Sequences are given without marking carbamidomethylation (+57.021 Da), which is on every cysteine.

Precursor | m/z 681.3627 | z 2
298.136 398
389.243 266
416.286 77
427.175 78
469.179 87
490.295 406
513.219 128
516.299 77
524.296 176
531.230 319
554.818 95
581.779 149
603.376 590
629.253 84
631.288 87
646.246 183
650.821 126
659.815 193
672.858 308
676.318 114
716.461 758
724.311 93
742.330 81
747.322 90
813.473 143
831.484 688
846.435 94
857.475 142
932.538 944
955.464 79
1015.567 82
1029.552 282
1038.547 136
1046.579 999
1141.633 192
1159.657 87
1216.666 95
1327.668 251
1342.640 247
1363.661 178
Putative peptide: DSINTDIITLTR
Confidence: 99%
Mods: none
Error: -6.6 ppm
Explained intensity: 69%
Protein match: Fructose-1,6-bisphosphatase (PDIGIT_LOCUS3699, A0A9W4U959)
Order taken from the database: D1-S2, L10-R12
Ion assignments: 389.24 y(3) | 490.30 y(4) | 603.38 y(5) | 716.46 y(6) | 831.48 y(7) | 932.54 y(8) | 1046.58 y(9) | 1159.66 y(10) | 531.23 b(5) | 813.47 y(7)-H2O | 1029.55 y(9)-NH3 | 1141.63 y(10)-H2O | 298.14 b(3)-H2O | 513.22 b(5)-H2O | 742.33 b(7)-NH3 | 955.46 b(9)-H2O | 672.86 p-NH3++

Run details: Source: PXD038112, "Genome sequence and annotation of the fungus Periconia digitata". Sample origin: Periconia digitata. Conditions of this sample: strain: Y3 (CNCM I-4278); material: mycelium. Enzymatic digestion was performed using trypsin. These spectra were measured on timsTOF Pro.